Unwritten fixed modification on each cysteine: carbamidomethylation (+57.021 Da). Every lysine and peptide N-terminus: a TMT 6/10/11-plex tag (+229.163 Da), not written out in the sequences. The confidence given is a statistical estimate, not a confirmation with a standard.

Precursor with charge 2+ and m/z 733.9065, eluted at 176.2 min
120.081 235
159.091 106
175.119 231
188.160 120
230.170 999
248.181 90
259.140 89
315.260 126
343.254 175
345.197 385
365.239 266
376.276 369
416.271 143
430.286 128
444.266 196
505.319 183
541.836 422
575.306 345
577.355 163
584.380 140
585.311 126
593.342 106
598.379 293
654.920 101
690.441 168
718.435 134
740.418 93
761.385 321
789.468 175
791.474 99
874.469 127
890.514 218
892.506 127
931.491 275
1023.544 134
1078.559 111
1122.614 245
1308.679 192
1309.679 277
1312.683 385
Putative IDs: {"DVMWIGFLTR": "99%"}
PTMs: only the fixed ones
Monoisotopic mass: 1465.7954 Da
Mass error: +2.0 ppm
Backbone bonds with an ion: 8 of 9
Source protein: Acid ceramidase (ASAH1, Q13510)
Protein positions: 245-254
Species: Homo sapiens
Observed mass: 1465.798 Da
Interpreted peaks: y1 (175.119), y5 (593.342), y7 (892.506), y8 (1023.544), y9 (1122.614), b1 (345.197), b2 (444.266), b3 (575.306), b4 (761.385), b5 (874.469), b6 (931.491), b7 (1078.559), y2-NH3 (259.140), a2 (416.271), immonium F (120.081), immonium W (159.091), tag ion (230.170)

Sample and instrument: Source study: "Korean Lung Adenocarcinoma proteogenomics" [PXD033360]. This sample is of Homo sapiens origin. Experimental condition: material: lung tissue; clinical group: never-smoker lung adenocarcinoma without EGFR or ALK alteration; extract: tryptic peptides, high-pH reversed-phase fraction, global proteome; fraction: 24. Digestion was done with trypsin. Setup: Q Exactive, HCD.